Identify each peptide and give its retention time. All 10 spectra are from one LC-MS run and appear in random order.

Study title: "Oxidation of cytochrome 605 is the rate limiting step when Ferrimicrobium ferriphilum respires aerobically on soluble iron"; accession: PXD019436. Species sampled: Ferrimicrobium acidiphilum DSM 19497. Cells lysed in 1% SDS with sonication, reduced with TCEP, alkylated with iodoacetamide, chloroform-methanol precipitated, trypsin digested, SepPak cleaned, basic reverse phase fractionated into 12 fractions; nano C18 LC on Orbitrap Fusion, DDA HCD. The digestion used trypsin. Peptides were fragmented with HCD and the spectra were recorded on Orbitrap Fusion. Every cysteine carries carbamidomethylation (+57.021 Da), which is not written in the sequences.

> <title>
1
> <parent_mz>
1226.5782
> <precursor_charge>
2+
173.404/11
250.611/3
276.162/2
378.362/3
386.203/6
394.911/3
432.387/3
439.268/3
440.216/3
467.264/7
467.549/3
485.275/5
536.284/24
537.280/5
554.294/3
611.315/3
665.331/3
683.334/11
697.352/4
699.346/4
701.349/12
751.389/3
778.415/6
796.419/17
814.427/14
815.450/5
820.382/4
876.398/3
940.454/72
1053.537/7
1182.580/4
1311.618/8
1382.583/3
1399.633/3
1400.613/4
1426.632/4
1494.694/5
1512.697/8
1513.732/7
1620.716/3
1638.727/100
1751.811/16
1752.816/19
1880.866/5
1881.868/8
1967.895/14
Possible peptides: {"GAIGSVSELPDDEELPGSYPYTR": "high"}
Annotation: 276.162 y2 | 536.284 y4 | 699.346 y5 | 940.454 y8 | 1053.537 y9 | 1182.580 y10 | 1311.618 y11 | 1426.632 y12 | 1638.727 y14 | 1751.811 y15 | 876.398 y15²⁺ | 1880.866 y16 | 1967.895 y17 | 386.203 b5 | 485.275 b6 | 701.349 b8 | 814.427 b9 | 1399.633 b14 | 1512.697 b15 | 1620.716 y14-H2O | 467.264 b6-H2O | 554.294 b7-H2O | 683.334 b8-H2O | 796.419 b9-H2O | 1494.694 b15-H2O | 1752.816 y15 isotope | 1881.868 y16 isotope
Eluted at 36.0 min

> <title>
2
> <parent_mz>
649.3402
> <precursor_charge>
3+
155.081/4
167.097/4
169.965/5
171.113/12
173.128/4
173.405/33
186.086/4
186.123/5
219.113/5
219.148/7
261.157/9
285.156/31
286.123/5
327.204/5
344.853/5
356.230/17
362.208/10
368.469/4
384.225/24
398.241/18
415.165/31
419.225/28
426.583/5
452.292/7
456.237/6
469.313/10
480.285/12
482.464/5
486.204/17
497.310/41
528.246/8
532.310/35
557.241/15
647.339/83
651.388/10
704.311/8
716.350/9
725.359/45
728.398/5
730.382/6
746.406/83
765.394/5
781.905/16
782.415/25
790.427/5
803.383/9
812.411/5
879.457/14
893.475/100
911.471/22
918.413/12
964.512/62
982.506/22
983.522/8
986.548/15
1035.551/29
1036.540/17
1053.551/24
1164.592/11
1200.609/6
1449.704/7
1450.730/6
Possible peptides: {"VANVLPGMEAAFVDIGTNK": "high"}
Annotation: 261.157 y2 | 362.208 y3 | 419.225 y4 | 532.310 y5 | 647.339 y6 | 746.406 y7 | 893.475 y8 | 964.512 y9 | 1035.551 y10 | 1164.592 y11 | 1449.704 y14 | 725.359 y14²⁺ | 781.905 y15²⁺ | 171.113 b2 | 285.156 b3 | 384.225 b4 | 497.310 b5 | 651.388 b7 | 911.471 b9 | 982.506 b10 | 1053.551 b11 | 1200.609 b12 | 728.398 y7-H2O | 716.350 y14-H2O²⁺ | 879.457 y17-H2O²⁺ | 480.285 b5-NH3 | 765.394 b8-NH3 | 356.230 a4 | 469.313 a5 | 155.081 int. PG | 186.086 int. AN | 219.113 int. AF | 286.123 int. PGM | 327.204 int. NVL | 398.241 int. ANVL | 415.165 int. PGME | 486.204 int. PGMEA | 557.241 int. PGMEAA
Eluted at 63.0 min

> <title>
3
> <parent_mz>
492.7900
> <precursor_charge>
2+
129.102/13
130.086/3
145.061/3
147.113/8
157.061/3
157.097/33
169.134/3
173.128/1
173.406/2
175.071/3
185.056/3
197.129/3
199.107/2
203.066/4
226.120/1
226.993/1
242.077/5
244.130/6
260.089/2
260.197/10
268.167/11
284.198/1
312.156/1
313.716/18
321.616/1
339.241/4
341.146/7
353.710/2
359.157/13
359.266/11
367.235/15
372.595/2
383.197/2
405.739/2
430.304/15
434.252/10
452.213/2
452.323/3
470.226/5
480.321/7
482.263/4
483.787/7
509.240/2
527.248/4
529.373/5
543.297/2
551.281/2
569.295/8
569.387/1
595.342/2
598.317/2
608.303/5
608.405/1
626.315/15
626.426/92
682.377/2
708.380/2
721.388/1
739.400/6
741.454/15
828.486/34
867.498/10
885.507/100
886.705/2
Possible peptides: {"VGSDPVAVLK": "high"}
Annotation: 147.113 y1 | 260.197 y2 | 359.266 y3 | 430.304 y4 | 529.373 y5 | 626.426 y6 | 313.716 y6²⁺ | 741.454 y7 | 828.486 y8 | 885.507 y9 | 157.097 b2 | 244.130 b3 | 359.157 b4 | 626.315 b7 | 130.086 y1-NH3 | 405.739 y8-H2O²⁺ | 867.498 y9-H2O | 434.252 y9-H2O²⁺ | 226.120 b3-H2O | 341.146 b4-H2O | 608.303 b7-H2O | 129.102 a2 | 598.317 a7 | 483.787 prec-H2O²⁺ | 145.061 int. GS | 169.134 int. PV-CO | 175.071 int. SD-CO | 185.056 int. SD-H2O | 197.129 int. PV | 203.066 int. SD | 242.077 int. GSD-H2O | 260.089 int. GSD | 268.167 int. PVA | 284.198 int. AVL | 312.156 int. DPV | 367.235 int. PVAV | 383.197 int. DPVA | 480.321 int. PVAVL
Eluted at 26.0 min

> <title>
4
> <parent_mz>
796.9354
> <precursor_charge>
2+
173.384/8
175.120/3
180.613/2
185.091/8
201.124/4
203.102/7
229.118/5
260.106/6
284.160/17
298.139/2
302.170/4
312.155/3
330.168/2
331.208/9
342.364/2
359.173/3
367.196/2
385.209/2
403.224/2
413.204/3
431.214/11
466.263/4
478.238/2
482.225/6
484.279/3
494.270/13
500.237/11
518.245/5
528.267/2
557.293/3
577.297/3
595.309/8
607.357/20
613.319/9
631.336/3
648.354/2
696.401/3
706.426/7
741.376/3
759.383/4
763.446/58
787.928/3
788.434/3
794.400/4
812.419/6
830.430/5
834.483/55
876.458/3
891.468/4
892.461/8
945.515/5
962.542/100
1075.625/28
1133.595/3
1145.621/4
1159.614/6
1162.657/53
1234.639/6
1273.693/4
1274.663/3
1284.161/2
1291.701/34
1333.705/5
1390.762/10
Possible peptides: {"TTVESIQAGVLYGVR": "high"}
Annotation: 175.120 y1 | 331.208 y3 | 494.270 y4 | 607.357 y5 | 706.426 y6 | 763.446 y7 | 834.483 y8 | 962.542 y9 | 1075.625 y10 | 1162.657 y11 | 1291.701 y12 | 1390.762 y13 | 203.102 b2 | 302.170 b3 | 431.214 b4 | 518.245 b5 | 631.336 b6 | 759.383 b7 | 830.430 b8 | 945.515 y9-NH3 | 1145.621 y11-NH3 | 1273.693 y12-H2O | 1274.663 y12-NH3 | 185.091 b2-H2O | 284.160 b3-H2O | 413.204 b4-H2O | 500.237 b5-H2O | 613.319 b6-H2O | 741.376 b7-H2O | 812.419 b8-H2O | 787.928 prec-H2O²⁺ | 201.124 int. TV | 229.118 int. VE | 312.155 int. TVE-H2O | 330.168 int. TVE | 788.434 prec-H2O²⁺ isotope
Eluted at 33.7 min

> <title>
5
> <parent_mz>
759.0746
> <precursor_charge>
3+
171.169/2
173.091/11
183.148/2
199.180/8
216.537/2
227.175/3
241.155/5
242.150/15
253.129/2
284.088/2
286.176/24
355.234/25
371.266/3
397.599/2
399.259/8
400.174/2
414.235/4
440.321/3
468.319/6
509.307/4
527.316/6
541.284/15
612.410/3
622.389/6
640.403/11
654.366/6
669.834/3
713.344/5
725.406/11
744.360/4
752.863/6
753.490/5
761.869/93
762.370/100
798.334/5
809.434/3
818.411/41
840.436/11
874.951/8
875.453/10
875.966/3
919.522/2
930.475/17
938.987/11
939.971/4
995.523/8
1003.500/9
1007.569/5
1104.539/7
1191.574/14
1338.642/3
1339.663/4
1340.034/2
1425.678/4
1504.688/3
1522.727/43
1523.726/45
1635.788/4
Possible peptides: {"TAILQLIPSFSTYDAIGTHAR": "high"}
Annotation: 541.284 y5 | 654.366 y6 | 725.406 y7 | 840.436 y8 | 1003.500 y9 | 1104.539 y10 | 1191.574 y11 | 1338.642 y12 | 669.834 y12²⁺ | 1425.678 y13 | 713.344 y13²⁺ | 1522.727 y14 | 761.869 y14²⁺ | 1635.788 y15 | 818.411 y15²⁺ | 874.951 y16²⁺ | 938.987 y17²⁺ | 995.523 y18²⁺ | 173.091 b2 | 286.176 b3 | 399.259 b4 | 527.316 b5 | 640.403 b6 | 753.490 b7 | 752.863 y14-H2O²⁺ | 930.475 y17-NH3²⁺ | 509.307 b5-H2O | 622.389 b6-H2O | 371.266 a4 | 612.410 a6 | 199.180 int. IL-CO | 227.175 int. IL | 242.150 int. LQ | 355.234 int. ILQ | 468.319 int. ILQL | 762.370 y14²⁺ isotope | 875.453 y16²⁺ isotope | 1523.726 y14 isotope
Eluted at 42.4 min

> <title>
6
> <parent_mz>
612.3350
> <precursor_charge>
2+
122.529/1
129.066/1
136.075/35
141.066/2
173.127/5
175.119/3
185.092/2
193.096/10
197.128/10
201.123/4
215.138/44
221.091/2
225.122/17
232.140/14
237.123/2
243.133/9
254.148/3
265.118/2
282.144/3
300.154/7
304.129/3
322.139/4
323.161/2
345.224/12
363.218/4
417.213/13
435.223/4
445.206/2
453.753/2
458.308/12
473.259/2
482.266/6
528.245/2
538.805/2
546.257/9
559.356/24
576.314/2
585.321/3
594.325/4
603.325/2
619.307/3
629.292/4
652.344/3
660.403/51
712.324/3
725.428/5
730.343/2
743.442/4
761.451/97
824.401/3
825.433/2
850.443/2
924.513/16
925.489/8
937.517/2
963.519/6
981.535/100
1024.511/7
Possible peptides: {"ELGYTTTLLGR": "high"}
Annotation: 175.119 y1 | 232.140 y2 | 345.224 y3 | 458.308 y4 | 559.356 y5 | 660.403 y6 | 761.451 y7 | 924.513 y8 | 981.535 y9 | 243.133 b2 | 300.154 b3 | 743.442 y7-H2O | 453.753 y8-H2O²⁺ | 963.519 y9-H2O | 482.266 y9-H2O²⁺ | 538.805 y10-H2O²⁺ | 225.122 b2-H2O | 282.144 b3-H2O | 445.206 b4-H2O | 546.257 b5-H2O | 215.138 a2 | 603.325 prec-H2O²⁺ | 193.096 int. GY-CO | 221.091 int. GY | 237.123 int. YT-CO | 265.118 int. YT | 304.129 int. GYT-H2O | 322.139 int. GYT | 435.223 int. LGYT | 136.075 immonium Y
Eluted at 32.0 min

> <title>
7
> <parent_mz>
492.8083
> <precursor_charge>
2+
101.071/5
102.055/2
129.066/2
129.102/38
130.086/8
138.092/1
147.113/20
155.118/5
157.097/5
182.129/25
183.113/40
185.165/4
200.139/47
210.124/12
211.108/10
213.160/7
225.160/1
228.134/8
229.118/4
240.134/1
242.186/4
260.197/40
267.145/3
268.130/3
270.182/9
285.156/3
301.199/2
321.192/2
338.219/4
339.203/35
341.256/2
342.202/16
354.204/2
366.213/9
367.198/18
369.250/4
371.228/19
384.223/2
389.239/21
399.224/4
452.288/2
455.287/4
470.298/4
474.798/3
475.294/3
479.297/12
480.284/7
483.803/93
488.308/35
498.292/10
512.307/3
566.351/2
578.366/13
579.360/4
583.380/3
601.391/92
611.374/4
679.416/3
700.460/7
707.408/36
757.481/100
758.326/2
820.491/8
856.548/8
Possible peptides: {"QVGVLVELK": "high"}
Annotation: 147.113 y1 | 260.197 y2 | 389.239 y3 | 488.308 y4 | 601.391 y5 | 301.199 y5²⁺ | 700.460 y6 | 757.481 y7 | 856.548 y8 | 228.134 b2 | 285.156 b3 | 384.223 b4 | 129.102 y1-H2O | 130.086 y1-NH3 | 242.186 y2-H2O | 371.228 y3-H2O | 470.298 y4-H2O | 583.380 y5-H2O | 210.124 b2-H2O | 211.108 b2-NH3 | 267.145 b3-H2O | 268.130 b3-NH3 | 366.213 b4-H2O | 367.198 b4-NH3 | 479.297 b5-H2O | 480.284 b5-NH3 | 578.366 b6-H2O | 707.408 b7-H2O | 820.491 b8-H2O | 101.071 a1 | 200.139 a2 | 483.803 prec-H2O²⁺ | 157.097 int. VG | 185.165 int. VL-CO | 213.160 int. VL | 229.118 int. VE | 270.182 int. GVL | 342.202 int. LVE | 369.250 int. VGVL | 455.287 int. LVEL | 102.055 immonium E
Eluted at 30.5 min

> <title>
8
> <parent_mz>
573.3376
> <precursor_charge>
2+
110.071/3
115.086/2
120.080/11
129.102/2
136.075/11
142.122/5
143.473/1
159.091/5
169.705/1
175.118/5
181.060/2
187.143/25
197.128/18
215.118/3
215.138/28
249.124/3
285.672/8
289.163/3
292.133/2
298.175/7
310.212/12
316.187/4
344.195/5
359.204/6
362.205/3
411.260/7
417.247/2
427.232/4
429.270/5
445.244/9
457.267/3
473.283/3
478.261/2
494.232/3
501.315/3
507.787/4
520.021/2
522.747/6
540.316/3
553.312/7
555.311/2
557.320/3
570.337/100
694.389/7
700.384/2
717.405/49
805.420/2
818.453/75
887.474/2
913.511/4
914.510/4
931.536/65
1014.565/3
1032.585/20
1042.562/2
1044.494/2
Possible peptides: {"ITLTFPALNR": "high"}
Annotation: 175.118 y1 | 289.163 y2 | 473.283 y4 | 570.337 y5 | 285.672 y5²⁺ | 717.405 y6 | 359.204 y6²⁺ | 818.453 y7 | 931.536 y8 | 1032.585 y9 | 215.138 b2 | 429.270 b4 | 553.312 y5-NH3 | 700.384 y6-NH3 | 914.510 y8-NH3 | 457.267 y8-H2O²⁺ | 1014.565 y9-H2O | 507.787 y9-H2O²⁺ | 197.128 b2-H2O | 310.212 b3-H2O | 411.260 b4-H2O | 187.143 a2 | 249.124 int. TF | 298.175 int. TLT-H2O | 316.187 int. TLT | 344.195 int. LTF-H2O | 362.205 int. LTF | 120.080 immonium F
Eluted at 39.3 min

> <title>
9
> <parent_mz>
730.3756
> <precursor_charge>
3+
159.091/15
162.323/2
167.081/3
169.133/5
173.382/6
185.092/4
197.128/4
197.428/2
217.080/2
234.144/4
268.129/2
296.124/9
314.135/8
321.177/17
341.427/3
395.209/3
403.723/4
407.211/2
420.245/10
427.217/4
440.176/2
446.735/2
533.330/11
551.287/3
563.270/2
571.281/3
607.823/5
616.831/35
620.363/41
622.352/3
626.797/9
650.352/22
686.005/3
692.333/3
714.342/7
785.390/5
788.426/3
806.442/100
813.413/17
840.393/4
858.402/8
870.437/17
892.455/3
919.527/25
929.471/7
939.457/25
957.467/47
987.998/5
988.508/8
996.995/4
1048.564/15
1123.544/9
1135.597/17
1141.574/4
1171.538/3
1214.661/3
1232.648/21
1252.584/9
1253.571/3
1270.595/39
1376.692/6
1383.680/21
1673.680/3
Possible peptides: {"VPPENLYGSPSEIWSLVSSK": "fairly high"}
Annotation: 234.144 y2 | 321.177 y3 | 420.245 y4 | 533.330 y5 | 620.363 y6 | 806.442 y7 | 403.723 y7²⁺ | 919.527 y8 | 1048.564 y9 | 1135.597 y10 | 1232.648 y11 | 616.831 y11²⁺ | 1376.692 y13 | 996.995 y18²⁺ | 197.128 b2 | 650.352 b6 | 813.413 b7 | 870.437 b8 | 957.467 b9 | 1270.595 b12 | 1383.680 b13 | 788.426 y7-H2O | 395.209 y7-NH3²⁺ | 607.823 y11-H2O²⁺ | 987.998 y18-H2O²⁺ | 939.457 b9-H2O | 1123.544 b11-H2O | 1252.584 b12-H2O | 1253.571 b12-NH3 | 169.133 a2 | 622.352 a6 | 929.471 a9 | 167.081 int. SP-H2O | 185.092 int. SP | 217.080 int. SE | 296.124 int. PSE-H2O | 314.135 int. PSE | 427.217 int. PSEI | 551.287 int. PPENL | 714.342 int. PPENLY | 159.091 immonium W | 988.508 y18-H2O²⁺ isotope
Eluted at 45.6 min

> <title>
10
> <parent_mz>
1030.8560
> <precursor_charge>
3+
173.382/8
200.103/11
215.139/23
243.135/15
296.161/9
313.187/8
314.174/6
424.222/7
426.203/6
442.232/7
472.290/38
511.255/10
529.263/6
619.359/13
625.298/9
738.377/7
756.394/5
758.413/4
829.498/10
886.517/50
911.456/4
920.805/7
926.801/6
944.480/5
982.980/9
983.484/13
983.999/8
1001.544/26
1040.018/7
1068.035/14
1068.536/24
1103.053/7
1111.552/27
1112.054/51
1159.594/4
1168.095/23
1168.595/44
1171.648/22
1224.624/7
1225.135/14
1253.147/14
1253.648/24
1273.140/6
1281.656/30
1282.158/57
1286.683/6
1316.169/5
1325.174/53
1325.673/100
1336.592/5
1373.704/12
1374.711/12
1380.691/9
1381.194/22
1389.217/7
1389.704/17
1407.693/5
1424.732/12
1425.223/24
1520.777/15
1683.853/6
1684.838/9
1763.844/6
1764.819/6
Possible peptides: {"ELAQSGGLLSGLGSHYFSDGLDGPLFPLSR": "high"}
Annotation: 472.290 y4 | 619.359 y5 | 829.498 y7 | 886.517 y8 | 1001.544 y9 | 1171.648 y11 | 1286.683 y12 | 1373.704 y13 | 1520.777 y14 | 1683.853 y15 | 982.980 y18²⁺ | 1068.035 y20²⁺ | 1111.552 y21²⁺ | 1168.095 y22²⁺ | 1224.624 y23²⁺ | 1253.147 y24²⁺ | 1281.656 y25²⁺ | 1325.174 y26²⁺ | 1389.217 y27²⁺ | 1424.732 y28²⁺ | 243.135 b2 | 314.174 b3 | 442.232 b4 | 529.263 b5 | 756.394 b8 | 1103.053 y21-NH3²⁺ | 1159.594 y22-NH3²⁺ | 1273.140 y25-NH3²⁺ | 1316.169 y26-H2O²⁺ | 1380.691 y27-NH3²⁺ | 296.161 b3-H2O | 424.222 b4-H2O | 511.255 b5-H2O | 625.298 b7-H2O | 738.377 b8-H2O | 1253.648 b14-NH3 | 1389.704 b15-H2O | 215.139 a2 | 200.103 int. AQ | 313.187 int. LAQ | 983.484 y18²⁺ isotope | 1068.536 y20²⁺ isotope | 1112.054 y21²⁺ isotope | 1168.595 y22²⁺ isotope | 1225.135 y23²⁺ isotope | 1282.158 y25²⁺ isotope | 1325.673 y26²⁺ isotope | 1374.711 y13 isotope | 1381.194 y27-NH3²⁺ isotope | 1425.223 y28²⁺ isotope
Eluted at 47.5 min